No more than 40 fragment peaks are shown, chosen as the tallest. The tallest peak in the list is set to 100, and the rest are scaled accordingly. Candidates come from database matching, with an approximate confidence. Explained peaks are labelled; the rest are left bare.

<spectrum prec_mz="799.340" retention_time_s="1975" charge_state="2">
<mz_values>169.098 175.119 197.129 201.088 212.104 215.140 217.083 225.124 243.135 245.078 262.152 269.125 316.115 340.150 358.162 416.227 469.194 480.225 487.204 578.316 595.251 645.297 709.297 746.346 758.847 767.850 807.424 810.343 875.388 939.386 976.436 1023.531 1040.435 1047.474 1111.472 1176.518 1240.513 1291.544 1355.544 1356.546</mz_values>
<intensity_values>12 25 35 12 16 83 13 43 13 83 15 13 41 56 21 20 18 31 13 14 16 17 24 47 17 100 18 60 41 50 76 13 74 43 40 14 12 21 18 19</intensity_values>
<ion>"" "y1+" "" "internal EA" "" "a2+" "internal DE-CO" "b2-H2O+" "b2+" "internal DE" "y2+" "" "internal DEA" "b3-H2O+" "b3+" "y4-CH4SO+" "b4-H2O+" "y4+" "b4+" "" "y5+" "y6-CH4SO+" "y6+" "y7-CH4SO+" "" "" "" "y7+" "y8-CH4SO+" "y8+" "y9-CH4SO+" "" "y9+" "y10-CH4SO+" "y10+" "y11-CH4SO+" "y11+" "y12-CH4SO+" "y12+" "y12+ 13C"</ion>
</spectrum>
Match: ELDEATETNDAM[Oxidation]SR - secure, 99%
Mods: oxidation on M12 | Intensity explained: 82% | Bond coverage: 11 of 13 | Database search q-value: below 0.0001 | Protein: Myosin-11a isoform X1 (myh11a, A0A8M9QFE6) | Location: 1913-1926 | Precursor neutral mass: 1596.665 Da

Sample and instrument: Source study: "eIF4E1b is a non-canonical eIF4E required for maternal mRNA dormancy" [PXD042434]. The sample was prepared from Danio rerio. Protein cleavage by trypsin. Method used for fragmentation: HCD.